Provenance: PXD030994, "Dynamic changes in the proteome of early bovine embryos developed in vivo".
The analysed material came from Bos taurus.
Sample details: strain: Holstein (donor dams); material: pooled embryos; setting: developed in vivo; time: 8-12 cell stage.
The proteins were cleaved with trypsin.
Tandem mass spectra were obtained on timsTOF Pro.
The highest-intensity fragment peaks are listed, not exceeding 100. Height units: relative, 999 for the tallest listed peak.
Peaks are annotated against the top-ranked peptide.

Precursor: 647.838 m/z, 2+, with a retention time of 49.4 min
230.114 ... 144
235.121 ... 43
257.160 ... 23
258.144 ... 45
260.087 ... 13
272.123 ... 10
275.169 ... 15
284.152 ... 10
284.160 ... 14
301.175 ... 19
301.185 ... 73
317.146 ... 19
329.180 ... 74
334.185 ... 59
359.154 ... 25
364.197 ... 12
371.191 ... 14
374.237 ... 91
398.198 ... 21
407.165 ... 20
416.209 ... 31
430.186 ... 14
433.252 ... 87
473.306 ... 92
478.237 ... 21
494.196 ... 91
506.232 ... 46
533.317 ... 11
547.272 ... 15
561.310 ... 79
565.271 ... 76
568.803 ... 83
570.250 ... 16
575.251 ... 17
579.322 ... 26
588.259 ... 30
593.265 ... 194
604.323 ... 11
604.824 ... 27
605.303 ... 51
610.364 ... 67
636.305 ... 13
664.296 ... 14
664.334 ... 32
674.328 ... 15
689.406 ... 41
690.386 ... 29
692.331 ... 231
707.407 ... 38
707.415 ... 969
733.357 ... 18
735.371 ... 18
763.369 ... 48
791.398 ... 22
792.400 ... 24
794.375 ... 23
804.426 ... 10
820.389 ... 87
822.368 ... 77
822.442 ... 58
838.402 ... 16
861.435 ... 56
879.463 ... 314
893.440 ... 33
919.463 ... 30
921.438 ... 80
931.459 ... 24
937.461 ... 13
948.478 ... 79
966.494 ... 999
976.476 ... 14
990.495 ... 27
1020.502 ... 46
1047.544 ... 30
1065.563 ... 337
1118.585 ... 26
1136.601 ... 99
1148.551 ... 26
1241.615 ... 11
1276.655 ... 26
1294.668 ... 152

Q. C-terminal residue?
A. That is lysine (K).

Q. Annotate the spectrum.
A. 275.17 [y2], 374.24 [y3], 473.31 [y4], 610.36 [y5], 707.42 [y6], 822.44 [y7], 879.46 [y8], 966.49 [y9], 1065.56 [y10], 1136.60 [y11], 568.80 [y11++], 604.32 [y12++], 230.11 [b3], 329.18 [b4], 416.21 [b5], 588.26 [b7], 822.37 [b9], 921.44 [b10], 1020.50 [b11], 257.16 [y2-H2O], 258.14 [y2-NH3], 690.39 [y6-NH3], 804.43 [y7-H2O], 948.48 [y9-H2O], 1047.54 [y10-H2O], 1118.59 [y11-H2O], 398.20 [b5-H2O], 570.25 [b7-H2O], 301.19 [a4], 794.38 [a9], 893.44 [a10], 1294.67 [precursor], 260.09 [internal SGD], 334.19 [internal PHV], 359.15 [internal VSGD], 407.17 [internal GDPH], 433.25 [internal PHVV], 561.31 [internal PHVVQ]

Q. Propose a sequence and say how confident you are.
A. SAAVSGDPHVVQK
Probability correct: 99%